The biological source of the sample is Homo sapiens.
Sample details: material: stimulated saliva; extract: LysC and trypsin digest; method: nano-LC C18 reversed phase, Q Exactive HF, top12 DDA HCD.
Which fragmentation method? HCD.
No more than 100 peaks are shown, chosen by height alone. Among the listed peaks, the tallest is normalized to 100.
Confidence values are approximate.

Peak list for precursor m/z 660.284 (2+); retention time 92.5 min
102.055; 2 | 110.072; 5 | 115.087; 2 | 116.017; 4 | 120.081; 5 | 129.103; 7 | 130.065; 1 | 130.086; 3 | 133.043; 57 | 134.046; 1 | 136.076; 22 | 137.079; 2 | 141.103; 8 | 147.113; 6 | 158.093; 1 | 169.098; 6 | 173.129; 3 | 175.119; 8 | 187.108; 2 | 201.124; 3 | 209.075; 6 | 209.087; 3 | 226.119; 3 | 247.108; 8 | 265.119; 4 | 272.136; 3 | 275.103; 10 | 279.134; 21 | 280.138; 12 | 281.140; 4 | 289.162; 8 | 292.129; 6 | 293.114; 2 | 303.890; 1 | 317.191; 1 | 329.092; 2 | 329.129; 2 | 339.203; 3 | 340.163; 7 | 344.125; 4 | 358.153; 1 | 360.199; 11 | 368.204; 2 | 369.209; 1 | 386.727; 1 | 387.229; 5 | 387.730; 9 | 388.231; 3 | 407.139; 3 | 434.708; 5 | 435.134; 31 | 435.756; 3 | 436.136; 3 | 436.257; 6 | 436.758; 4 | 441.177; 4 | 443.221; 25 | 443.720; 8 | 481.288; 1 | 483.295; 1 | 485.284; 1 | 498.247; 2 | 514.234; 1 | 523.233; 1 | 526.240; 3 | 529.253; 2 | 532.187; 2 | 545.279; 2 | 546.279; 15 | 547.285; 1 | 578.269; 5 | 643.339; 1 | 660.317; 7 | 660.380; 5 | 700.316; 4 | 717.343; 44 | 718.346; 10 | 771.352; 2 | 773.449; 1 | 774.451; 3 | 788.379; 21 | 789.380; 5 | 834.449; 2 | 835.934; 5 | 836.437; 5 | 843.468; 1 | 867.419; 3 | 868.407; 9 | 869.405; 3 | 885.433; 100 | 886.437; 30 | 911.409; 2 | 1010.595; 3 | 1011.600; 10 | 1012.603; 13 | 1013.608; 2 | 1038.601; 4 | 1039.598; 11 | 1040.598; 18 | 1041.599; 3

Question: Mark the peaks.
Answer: 175.119 = y1; 289.162 = y2; 360.199 = y3; 546.279 = y4; 717.343 = y6; 788.379 = y7; 885.433 = y8; 443.221 = y8^2; 523.233 = y9^2; 275.103 = b2; 435.134 = b3; 532.187 = b4; 158.093 = y1-NH3; 272.136 = y2-NH3; 529.253 = y4-NH3; 700.316 = y6-NH3; 771.352 = y7-NH3; 868.407 = y8-NH3; 434.708 = y8-NH3^2; 247.108 = a2; 407.139 = a3; 141.103 = internal PA-CO; 169.098 = internal PA; 226.119 = internal PAG; 329.129 = internal C[Carbamidomethyl]PA; 340.163 = internal PAGN; 358.153 = internal GNW; 526.240 = internal PAGNW; 133.043 = Imm-C(cam); 136.076 = Imm-Y; 134.046 = Imm-C(cam) isotope; 137.079 = Imm-Y isotope; 436.136 = b3 isotope; 443.720 = y8^2 isotope; 547.285 = y4 isotope; 718.346 = y6 isotope; 789.380 = y7 isotope; 869.405 = y8-NH3 isotope; 886.437 = y8 isotope

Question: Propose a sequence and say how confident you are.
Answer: [Gln->pyro-Glu]-QYC[Carbamidomethyl]PAGNWANR (firm)

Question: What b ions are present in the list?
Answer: b2, b3 and b4.

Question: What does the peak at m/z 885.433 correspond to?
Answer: Identity of m/z 885.433: y8 - the last 8 residues (PAGNWANR), charge 1+.

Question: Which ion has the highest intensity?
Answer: The ion observed at m/z 885.433 is y8. It represents the last 8 residues (PAGNWANR), charge 1+.